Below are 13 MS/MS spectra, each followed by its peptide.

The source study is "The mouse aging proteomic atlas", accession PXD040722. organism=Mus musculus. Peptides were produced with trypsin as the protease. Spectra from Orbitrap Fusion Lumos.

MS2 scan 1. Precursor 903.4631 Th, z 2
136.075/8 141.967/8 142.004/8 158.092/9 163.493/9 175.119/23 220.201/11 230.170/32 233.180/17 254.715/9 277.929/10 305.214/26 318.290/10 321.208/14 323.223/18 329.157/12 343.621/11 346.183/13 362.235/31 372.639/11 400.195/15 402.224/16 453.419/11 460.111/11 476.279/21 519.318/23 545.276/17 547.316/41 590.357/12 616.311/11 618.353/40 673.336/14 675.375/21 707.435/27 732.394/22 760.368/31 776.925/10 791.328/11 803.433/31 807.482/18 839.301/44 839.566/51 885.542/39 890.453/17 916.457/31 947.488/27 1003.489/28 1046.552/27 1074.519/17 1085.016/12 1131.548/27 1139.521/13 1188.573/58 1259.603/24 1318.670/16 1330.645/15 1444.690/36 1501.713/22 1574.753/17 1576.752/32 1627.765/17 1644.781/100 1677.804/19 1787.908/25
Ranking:
* (tmtpro)-GGGAAGGASGVSGAGAAGGGR (99%)
Ion assignments:
y16+ 1188.57
b4+ 547.32
b5+ 618.35
y20+ 1444.69
b1+ 362.24
b8+ 803.43
y12+ 916.46
y10+ 760.37
y13+ 1003.49
b11+ 1046.55
y15+ 1131.55
b10+ 947.49
intact tag 305.21
y17+ 1259.60
a4+ 519.32
y1+ 175.12
b7+ 732.39
b3+ 476.28
b6+ 675.38
y14+ 1074.52
y7+ 545.28
b9+ 890.45
b15+ 1318.67
y5-NH3+ 400.20
y18+ 1330.65
y9+ 673.34
y4+ 346.18
y4-NH3+ 329.16
a5+ 590.36
y8+ 616.31
y1-NH3+ 158.09

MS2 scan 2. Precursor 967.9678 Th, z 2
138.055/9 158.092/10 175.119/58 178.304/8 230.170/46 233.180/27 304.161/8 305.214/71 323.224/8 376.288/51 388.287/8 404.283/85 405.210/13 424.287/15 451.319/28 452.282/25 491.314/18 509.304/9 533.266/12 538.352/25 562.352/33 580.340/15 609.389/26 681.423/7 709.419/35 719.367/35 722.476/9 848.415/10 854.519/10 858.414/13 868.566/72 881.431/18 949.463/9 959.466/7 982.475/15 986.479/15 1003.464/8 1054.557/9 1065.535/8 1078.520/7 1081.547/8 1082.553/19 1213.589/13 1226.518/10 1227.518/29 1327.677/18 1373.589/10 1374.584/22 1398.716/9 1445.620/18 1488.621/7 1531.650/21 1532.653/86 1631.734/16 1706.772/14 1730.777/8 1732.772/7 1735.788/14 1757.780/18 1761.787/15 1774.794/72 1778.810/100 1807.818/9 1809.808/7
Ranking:
* [+304.2071]-VSAFC[+45.9877]QTESVQTER (90%)
Ion assignments:
b1+ 404.28
intact tag 305.21
y1+ 175.12
a1+ 376.29
b4+ 709.42
y6+ 719.37
b3+ 562.35
y13+ 1531.65
b2+ 491.31
b6+ 986.48
b5+ 858.41
y3+ 405.21
y4+ 533.27
y11+ 1373.59
y7+ 848.42
y10+ 1226.52
y1-NH3+ 158.09
y8+ 949.46
y2+ 304.16
a4+ 681.42

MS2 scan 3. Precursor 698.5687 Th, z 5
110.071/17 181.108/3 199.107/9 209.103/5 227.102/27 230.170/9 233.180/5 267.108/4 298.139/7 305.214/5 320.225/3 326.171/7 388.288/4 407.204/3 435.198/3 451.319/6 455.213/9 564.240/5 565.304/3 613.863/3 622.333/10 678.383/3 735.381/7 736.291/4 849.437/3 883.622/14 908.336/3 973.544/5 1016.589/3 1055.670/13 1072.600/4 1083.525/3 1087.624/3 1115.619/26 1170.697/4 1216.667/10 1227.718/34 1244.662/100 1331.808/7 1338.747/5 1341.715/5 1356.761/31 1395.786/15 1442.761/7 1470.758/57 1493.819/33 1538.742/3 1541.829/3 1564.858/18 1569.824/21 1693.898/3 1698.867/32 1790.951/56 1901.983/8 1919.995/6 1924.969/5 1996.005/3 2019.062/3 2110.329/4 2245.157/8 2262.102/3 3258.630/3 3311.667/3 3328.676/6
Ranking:
* [+304.2071]-K[+304.2071]SC[+45.9877]AAEPEVEPEAHEGDGDK[+304.2071]K[+304.2071] (90%)
Ion assignments:
b6+ 1244.66
b8+ 1470.76
y11+ 1790.95
y6+ 1227.72
y8+ 1493.82
b10+ 1698.87
y7+ 1356.76
int EP 227.10
b5+ 1115.62
b9+ 1569.82
y9+ 1564.86
immonium H 110.07
y2+ 883.62
y4+ 1055.67
a6+ 1216.67
int EPEV 455.21
int EP-CO 199.11
y12-H2O+ 1901.98
y15+ 2245.16
int PEV 326.17
a8+ 1442.76
int AEP 298.14
y1+ 451.32
y12+ 1920.00
b12+ 1924.97
b7+ 1341.72
b3+ 973.54
intact tag 305.21
int AH 209.10
y7-H2O+ 1338.75
int PEAHE 564.24
y5+ 1170.70
int HE 267.11
int PEAH 435.20
y13+ 2019.06
b13+ 1996.01
y10+ 1693.90
a9+ 1541.83
y10+++ 565.30
int AH-CO 181.11
b15+ 2262.10
a5+ 1087.62

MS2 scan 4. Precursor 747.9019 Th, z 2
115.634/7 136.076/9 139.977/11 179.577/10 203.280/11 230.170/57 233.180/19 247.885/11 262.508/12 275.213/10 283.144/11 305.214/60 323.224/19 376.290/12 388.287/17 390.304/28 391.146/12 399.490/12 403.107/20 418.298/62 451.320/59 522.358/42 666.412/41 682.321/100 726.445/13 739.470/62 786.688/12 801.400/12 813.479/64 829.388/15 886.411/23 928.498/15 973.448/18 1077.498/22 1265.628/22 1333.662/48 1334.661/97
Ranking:
* [+304.2071]-LC[+45.9877]DFGSAK[+304.2071] (90%)
Ion assignments:
b3+ 682.32
y5+ 813.48
b1+ 418.30
intact tag 305.21
y1+ 451.32
y2+ 522.36
y4+ 666.41
a1+ 390.30
b5+ 886.41
y7+ 1077.50
b6+ 973.45
b4+ 829.39
y6+ 928.50
a4+ 801.40

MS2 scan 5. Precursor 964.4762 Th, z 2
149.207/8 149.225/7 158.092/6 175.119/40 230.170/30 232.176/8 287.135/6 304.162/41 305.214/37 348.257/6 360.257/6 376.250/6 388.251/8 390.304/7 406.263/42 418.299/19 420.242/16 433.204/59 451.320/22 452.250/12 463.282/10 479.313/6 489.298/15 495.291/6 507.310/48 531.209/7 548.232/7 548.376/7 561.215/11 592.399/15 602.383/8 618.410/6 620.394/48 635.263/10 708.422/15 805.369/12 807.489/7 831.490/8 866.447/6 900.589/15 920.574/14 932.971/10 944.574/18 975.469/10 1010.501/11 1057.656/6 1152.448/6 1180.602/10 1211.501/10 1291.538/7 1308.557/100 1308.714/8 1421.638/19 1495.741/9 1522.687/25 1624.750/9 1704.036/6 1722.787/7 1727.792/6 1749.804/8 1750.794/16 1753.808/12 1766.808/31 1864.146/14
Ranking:
* [+304.2071]-TTLPC[+45.9877]SGLGISDEER (90%)
Ion assignments:
y12+ 1308.56
y3+ 433.20
b2+ 507.31
b3+ 620.39
b1+ 406.26
y2+ 304.16
y1+ 175.12
intact tag 305.21
y14+ 1522.69
y13+ 1421.64
b2-H2O+ 489.30
a3+ 592.40
y7+ 805.37
b7+ 1010.50
int PC[+45.9877]SGLG 561.22
y9+ 975.47
y11+ 1211.50
y5+ 635.26
b9+ 1180.60
b12+ 1495.74
b3-H2O+ 602.38
y4+ 548.23
y12-NH3+ 1291.54
y4-NH3+ 531.21
y1-NH3+ 158.09
y2-NH3+ 287.14
b5+ 866.45
a2+ 479.31

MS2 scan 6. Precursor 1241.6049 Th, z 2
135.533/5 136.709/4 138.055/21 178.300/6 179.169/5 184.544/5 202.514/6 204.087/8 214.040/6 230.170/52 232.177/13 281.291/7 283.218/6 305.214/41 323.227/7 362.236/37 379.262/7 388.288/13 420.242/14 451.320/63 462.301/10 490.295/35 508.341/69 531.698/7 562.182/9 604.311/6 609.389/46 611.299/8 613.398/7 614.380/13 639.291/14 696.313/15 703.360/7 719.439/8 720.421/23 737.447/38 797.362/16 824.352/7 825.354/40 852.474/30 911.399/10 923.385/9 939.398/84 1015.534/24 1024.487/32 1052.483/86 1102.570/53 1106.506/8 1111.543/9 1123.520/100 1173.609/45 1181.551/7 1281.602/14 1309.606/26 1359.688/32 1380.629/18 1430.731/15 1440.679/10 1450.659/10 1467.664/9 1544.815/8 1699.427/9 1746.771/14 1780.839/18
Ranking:
* [+304.2071]-GQC[+45.9877]GENLAWASYDQTGK[+304.2071] (90%)
Ion assignments:
b8+ 1123.52
b7+ 1052.48
b6+ 939.40
y2+ 508.34
y1+ 451.32
y7+ 1102.57
y3+ 609.39
y8+ 1173.61
intact tag 305.21
b5+ 825.35
y4+ 737.45
b1+ 362.24
b2+ 490.30
y9+ 1359.69
a7+ 1024.49
y5+ 852.47
b9+ 1309.61
y6+ 1015.53
y4-NH3+ 720.42
b10+ 1380.63
a5+ 797.36
y10+ 1430.73
b4+ 696.31
a9+ 1281.60
b3+ 639.29
a6+ 911.40
a2+ 462.30
b11+ 1467.66
a3+ 611.30
y4-H2O+ 719.44

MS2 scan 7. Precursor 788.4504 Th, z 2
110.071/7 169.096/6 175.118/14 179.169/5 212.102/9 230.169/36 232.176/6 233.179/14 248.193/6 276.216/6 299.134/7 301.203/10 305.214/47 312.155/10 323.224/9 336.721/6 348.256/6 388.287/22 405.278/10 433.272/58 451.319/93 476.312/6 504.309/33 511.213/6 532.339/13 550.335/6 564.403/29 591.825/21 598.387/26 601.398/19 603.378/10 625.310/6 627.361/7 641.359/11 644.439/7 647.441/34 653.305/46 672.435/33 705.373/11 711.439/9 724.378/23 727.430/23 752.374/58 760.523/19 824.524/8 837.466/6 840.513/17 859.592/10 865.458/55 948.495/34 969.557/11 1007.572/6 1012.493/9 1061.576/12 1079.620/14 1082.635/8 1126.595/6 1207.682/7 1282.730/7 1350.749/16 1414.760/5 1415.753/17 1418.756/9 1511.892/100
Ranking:
* [+304.2071]-QAC[+45.9877]VLM[+15.9949]IK[+304.2071] (90%)
Ion assignments:
y1+ 451.32
b1+ 433.27
b4+ 752.37
b5+ 865.46
intact tag 305.21
b3+ 653.31
b6-CH4SO+ 948.50
y3-CH4SO+ 647.44
b2+ 504.31
y2+ 564.40
a4+ 724.38
y4-CH4SO+ 760.52
y7-CH4SO+ 1079.62
b7-CH4SO+ 1061.58
y5-CH4SO+ 859.59
a1+ 405.28
b6+ 1012.49
y3+ 711.44
y4+ 824.52
a5+ 837.47
y7-NH3+ 1126.60
a2+ 476.31
a3+ 625.31

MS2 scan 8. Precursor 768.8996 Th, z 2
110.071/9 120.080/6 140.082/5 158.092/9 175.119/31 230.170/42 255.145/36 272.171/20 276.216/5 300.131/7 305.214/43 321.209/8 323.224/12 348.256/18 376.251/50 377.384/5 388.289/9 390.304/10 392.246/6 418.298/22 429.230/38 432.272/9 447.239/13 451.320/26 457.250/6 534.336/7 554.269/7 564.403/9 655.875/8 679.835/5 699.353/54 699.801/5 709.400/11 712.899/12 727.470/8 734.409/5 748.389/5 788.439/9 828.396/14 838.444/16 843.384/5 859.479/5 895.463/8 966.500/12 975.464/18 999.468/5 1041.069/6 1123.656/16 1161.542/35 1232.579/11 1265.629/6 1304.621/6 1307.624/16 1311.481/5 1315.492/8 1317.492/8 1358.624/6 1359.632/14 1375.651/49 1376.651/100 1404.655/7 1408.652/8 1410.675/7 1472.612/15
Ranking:
* (tmtpro)-AWFEGANGQPR (99%)
Ion assignments:
y7+ 699.35
b1+ 376.25
intact tag 305.21
y2-NH3+ 255.15
y10+ 1161.54
y1+ 175.12
y2+ 272.17
y9+ 975.46
a1+ 348.26
b4+ 838.44
y8+ 828.40
b6+ 966.50
b3+ 709.40
y1-NH3+ 158.09
b5+ 895.46
y5-NH3+ 554.27
int NGQ 300.13
a2+ 534.34
immonium F 120.08
y4+ 457.25
b9+ 1265.63

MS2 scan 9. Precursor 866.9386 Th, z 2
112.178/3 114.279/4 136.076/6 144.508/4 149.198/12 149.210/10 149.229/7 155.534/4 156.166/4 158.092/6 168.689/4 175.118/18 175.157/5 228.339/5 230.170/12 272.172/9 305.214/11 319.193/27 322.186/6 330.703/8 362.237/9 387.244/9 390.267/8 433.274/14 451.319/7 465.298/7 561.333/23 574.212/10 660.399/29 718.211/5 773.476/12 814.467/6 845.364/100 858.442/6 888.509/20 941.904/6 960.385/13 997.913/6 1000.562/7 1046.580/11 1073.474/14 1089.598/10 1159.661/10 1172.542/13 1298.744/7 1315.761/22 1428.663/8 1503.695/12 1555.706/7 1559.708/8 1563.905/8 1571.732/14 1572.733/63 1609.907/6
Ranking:
* [+304.2071]-GAQVLDSAIYSC[+45.9877]R (90%)
Ion assignments:
y7+ 845.36
b4+ 660.40
b3+ 561.33
b6+ 888.51
y1+ 175.12
b2+ 433.27
y9+ 1073.47
y10+ 1172.54
y8+ 960.39
b5+ 773.48
intact tag 305.21
b8+ 1046.58
b9+ 1159.66
y4+ 574.21
b1+ 362.24
y1-NH3+ 158.09
immonium Y 136.08

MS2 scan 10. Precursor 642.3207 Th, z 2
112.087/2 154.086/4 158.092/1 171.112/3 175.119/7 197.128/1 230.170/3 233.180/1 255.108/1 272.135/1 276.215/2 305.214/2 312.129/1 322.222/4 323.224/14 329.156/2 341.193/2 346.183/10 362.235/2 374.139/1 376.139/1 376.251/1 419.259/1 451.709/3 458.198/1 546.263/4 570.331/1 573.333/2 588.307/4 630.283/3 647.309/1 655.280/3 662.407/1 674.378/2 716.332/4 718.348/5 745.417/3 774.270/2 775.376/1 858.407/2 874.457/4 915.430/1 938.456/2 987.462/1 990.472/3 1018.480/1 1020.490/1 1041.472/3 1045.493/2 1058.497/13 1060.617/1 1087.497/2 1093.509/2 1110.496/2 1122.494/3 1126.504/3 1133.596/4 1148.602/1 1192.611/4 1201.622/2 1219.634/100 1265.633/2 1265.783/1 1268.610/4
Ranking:
* (tmtpro)-GGM(ox)ATAEGNR (90%)
Ion assignments:
y3+ 346.18
y1+ 175.12
y7+ 718.35
y5+ 546.26
b7-CH4SO+ 874.46
b6-CH4SO+ 745.42
y6-NH3+ 630.28
immonium R-NH3 112.09
y3-NH3+ 329.16
b5-CH4SO+ 674.38
intact tag 305.21
b7+ 938.46
b1+ 362.24
y9-CH4SO+ 858.41
b4-CH4SO+ 573.33
y1-NH3+ 158.09
b2+ 419.26
y6+ 647.31
y2-NH3+ 272.14
y4-NH3+ 458.20

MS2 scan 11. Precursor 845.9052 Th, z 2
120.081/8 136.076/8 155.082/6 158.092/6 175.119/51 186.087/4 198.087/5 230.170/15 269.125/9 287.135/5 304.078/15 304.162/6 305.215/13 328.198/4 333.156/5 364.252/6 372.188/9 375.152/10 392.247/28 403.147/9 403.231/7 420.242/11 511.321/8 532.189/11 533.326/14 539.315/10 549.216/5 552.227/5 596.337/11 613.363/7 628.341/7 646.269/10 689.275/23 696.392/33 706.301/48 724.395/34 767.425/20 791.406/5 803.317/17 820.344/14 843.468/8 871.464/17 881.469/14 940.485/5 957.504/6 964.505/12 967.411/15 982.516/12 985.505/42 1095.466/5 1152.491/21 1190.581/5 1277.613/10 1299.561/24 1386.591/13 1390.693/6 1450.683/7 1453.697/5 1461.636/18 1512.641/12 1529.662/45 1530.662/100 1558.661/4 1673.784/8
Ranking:
* [+304.2071]-SFGQFNPGC[+45.9877]VER (90%)
Ion assignments:
y1+ 175.12
y6+ 706.30
b6+ 985.51
b4+ 724.40
b1+ 392.25
y11+ 1299.56
y6-NH3+ 689.28
y10+ 1152.49
y7-NH3+ 803.32
b5+ 871.46
int PGC[+45.9877] 304.08
y8+ 967.41
y7+ 820.34
intact tag 305.22
b3+ 596.34
int PGC[+45.9877]VE 532.19
b2+ 539.32
int PGC[+45.9877]V 403.15
int NPG 269.13
immonium F 120.08
a5+ 843.47
a2+ 511.32
y3+ 403.23
a1+ 364.25
y2+ 304.16
int PG 155.08
y1-NH3+ 158.09
y2-NH3+ 287.14
int FGQ 333.16
y4+ 552.23
y9+ 1095.47
int GQ 186.09

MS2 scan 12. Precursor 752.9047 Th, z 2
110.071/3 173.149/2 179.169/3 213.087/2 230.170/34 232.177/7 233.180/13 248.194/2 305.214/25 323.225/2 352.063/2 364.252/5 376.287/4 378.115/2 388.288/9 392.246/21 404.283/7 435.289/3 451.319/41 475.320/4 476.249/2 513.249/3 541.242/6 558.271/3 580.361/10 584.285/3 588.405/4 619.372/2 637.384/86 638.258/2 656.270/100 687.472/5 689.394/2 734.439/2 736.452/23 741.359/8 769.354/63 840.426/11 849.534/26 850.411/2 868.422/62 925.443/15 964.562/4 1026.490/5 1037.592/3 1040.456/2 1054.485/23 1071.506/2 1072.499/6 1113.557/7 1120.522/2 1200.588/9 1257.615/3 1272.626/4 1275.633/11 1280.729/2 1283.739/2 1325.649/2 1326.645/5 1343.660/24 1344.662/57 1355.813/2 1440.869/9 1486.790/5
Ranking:
* [+304.2071]-SC[+45.9877]DLVGEK[+304.2071] (90%)
Ion assignments:
b3+ 656.27
y3+ 637.38
b4+ 769.35
b5+ 868.42
y1+ 451.32
y5+ 849.53
intact tag 305.21
y4+ 736.45
b7+ 1054.49
b1+ 392.25
b6+ 925.44
a5+ 840.43
y2+ 580.36
a4+ 741.36
y7+ 1113.56
b2+ 541.24
a1+ 364.25
a7+ 1026.49
y6+ 964.56
a2+ 513.25
b3-H2O+ 638.26
b5-H2O+ 850.41
y3-H2O+ 619.37
int C[+45.9877]DL 378.12

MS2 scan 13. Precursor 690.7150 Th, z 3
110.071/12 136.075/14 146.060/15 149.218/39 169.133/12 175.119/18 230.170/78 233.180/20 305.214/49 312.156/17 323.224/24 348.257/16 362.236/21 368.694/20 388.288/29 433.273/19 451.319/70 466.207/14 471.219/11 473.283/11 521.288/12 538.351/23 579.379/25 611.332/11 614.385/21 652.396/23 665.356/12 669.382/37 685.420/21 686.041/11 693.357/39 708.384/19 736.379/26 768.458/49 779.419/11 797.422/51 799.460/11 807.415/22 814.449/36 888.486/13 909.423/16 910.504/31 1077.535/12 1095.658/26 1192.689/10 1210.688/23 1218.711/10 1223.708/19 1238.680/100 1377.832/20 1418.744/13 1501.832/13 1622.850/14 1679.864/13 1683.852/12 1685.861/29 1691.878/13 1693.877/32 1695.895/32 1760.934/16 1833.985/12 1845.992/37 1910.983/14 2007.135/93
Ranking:
* (tmtpro)-ESHRLPVDM(ox)AYK(tmtpro) (99%)
Ion assignments:
b8+ 1238.68
y1+ 451.32
b4-NH3+ 797.42
y4-CH4SO+ 768.46
intact tag 305.21
b9++ 693.36
prec-CH4SO+++ 669.38
b4+ 814.45
b5-NH3+ 910.50
a8+ 1210.69
y2+ 614.39
y3+ 685.42
int PVD 312.16
immonium Y 136.08
b2+ 521.29
immonium H 110.07
b8-NH3++ 611.33
y8-CH4SO+ 1192.69